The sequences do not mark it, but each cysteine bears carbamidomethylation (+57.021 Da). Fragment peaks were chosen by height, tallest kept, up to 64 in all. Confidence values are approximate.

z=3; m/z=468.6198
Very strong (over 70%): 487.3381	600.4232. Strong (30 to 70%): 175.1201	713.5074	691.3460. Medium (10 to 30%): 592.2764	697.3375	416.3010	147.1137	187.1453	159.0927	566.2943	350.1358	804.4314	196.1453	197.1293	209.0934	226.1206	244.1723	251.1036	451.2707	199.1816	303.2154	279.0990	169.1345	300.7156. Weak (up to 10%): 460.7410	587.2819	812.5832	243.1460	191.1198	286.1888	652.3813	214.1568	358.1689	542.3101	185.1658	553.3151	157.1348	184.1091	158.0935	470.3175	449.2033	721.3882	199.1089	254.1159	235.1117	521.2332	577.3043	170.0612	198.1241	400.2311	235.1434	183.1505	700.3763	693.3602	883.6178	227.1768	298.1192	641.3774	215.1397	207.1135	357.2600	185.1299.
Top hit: NKDYAVLIALKR
Reliability: very high
Modifications: none
Chemical formula: C64H110N18O17
Error: +5.6 ppm
From protein: Proteasome subunit alpha type (A0A8R1WES0)
Organism: Bombyx mori
Measured neutral mass: 1402.838 Da
Fragment matches: 487.3381 y4, 600.4232 y5, 175.1201 y1, 713.5074 y6, 691.3460 b6, 592.2764 b5, 416.3010 y3, 350.1358 internal-DYA, 804.4314 b7, 226.1206 b2-NH3, 244.1723 y4^2+, 251.1036 internal-DY-CO, 199.1816 internal-LI-CO, 303.2154 y2, 279.0990 internal-DY, 300.7156 y5^2+, 812.5832 y7, 243.1460 b2, 286.1888 y2-NH3, 157.1348 internal-IA-CO, 158.0935 y1-NH3, 449.2033 internal-DYAV, 521.2332 b4, 883.6178 y8, 227.1768 internal-LI, 357.2600 y6^2+, 185.1299 internal-IA

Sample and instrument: The sample was taken from Bombyx mori. Sample details: material: whole animal; time: egg, freshly laid (white); stage: egg. The protease used was trypsin. The peptide ions were fragmented by HCD; the mass spectrometer was Orbitrap Exploris 480.